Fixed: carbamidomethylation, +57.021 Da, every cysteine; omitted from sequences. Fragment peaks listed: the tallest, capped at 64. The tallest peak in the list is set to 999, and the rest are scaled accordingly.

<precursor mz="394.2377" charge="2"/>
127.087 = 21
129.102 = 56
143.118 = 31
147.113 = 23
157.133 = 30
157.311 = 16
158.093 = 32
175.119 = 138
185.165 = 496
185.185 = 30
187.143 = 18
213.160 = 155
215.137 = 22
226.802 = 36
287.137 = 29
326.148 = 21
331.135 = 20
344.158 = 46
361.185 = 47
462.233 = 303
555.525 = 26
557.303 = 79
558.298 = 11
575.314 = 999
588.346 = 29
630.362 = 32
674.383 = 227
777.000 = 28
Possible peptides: {"LVLTGER": "99%"}
Modified residues: none
Chemical formula: C34H62N10O11
Monoisotopic mass: 786.4600 Da
Error: +1.1 ppm
Intensity explained: 86%
Cleavages seen: 5 of 6
Residues whose order the peaks leave open: G5-E6
Peak labels: 575.314: y5, 185.165: a2, 462.233: y4, 674.383: y6, 213.160: b2, 175.119: y1, 557.303: y5-H2O, 361.185: y3, 344.158: y3-NH3, 158.093: y1-NH3, 287.137: y2-NH3, 215.137: internal LT, 187.143: internal LT-CO

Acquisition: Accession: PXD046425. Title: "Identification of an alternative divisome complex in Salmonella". Species of origin: Salmonella enterica subsp. enterica serovar Typhimurium str. SL1344. Sample details: strain: SL1344; material: membrane protein pull-down; genotype: deletion of PBP3SAL; medium: LB pH 4.6; time: mid-exponential phase; extract: NP-40 solubilised membrane proteins. The digestion used trypsin. The instrument was Orbitrap Exploris 240.